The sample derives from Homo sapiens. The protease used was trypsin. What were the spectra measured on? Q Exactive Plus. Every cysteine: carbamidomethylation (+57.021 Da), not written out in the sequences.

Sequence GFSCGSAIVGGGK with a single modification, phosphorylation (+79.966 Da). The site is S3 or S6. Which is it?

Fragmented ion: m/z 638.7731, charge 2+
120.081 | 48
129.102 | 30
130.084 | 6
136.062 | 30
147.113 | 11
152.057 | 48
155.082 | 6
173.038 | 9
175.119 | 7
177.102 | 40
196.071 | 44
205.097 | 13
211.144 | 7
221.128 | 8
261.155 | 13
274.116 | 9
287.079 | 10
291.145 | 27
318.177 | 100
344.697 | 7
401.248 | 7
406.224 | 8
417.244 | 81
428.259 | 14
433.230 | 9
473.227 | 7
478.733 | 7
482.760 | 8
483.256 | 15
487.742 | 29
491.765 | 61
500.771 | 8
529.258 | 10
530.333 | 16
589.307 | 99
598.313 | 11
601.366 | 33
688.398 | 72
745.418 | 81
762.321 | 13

Localization to S3 is in line with y8 at 688.398 and y9 at 745.418; localization to S6 is not. The modified site is S3, giving GFS(ph)CGSAIVGGGK.

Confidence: 99%
Peaks accounted for:
m/z 120.081: F immonium
m/z 129.102: y1-H2O
m/z 130.084: y1-NH3
m/z 147.113: y1
m/z 177.102: a2
m/z 205.097: b2
m/z 261.155: y3
m/z 274.116: b3-H3PO4
m/z 318.177: y4
m/z 417.244: y5
m/z 487.742: y11-H3PO4(2+)
m/z 530.333: y6
m/z 601.366: y7
m/z 688.398: y8
m/z 745.418: y9
m/z 762.321: b8-H3PO4